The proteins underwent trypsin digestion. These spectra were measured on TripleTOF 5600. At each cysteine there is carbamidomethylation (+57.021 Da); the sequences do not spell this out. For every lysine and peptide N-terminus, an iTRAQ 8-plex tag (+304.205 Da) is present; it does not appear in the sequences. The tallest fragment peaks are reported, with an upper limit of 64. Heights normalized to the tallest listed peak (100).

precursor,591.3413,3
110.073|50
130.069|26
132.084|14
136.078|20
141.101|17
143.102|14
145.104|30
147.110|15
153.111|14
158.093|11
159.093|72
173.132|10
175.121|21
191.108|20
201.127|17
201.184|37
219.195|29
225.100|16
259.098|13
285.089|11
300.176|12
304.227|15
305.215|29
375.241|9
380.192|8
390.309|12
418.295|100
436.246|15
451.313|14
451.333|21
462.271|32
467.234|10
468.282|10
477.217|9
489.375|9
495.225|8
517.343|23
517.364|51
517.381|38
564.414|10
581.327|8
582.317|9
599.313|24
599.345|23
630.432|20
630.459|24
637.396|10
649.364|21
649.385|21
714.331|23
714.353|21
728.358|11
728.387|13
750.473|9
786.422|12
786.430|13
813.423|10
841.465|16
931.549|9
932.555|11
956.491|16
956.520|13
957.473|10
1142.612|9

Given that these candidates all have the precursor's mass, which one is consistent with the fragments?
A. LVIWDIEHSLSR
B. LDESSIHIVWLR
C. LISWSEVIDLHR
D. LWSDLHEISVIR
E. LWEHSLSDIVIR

A, namely LVIWDIEHSLSR.

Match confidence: 99%
What each peak is:
  175.121 y1 +R
  375.241 y3 +LS
  462.271 y4 +S
  728.358 y6 +EH
  841.465 y7 +I
  956.491 y8 +D
  418.295 b1 +L
  517.364 b2 +V
  630.459 b3 +I
  931.549 b5 +WD
  158.093 y1-NH3
  581.327 y5-H2O
  390.309 a1
  489.375 a2
  495.225 DIEH internal
  110.073 imm. H
  159.093 imm. W
  305.215 intact tag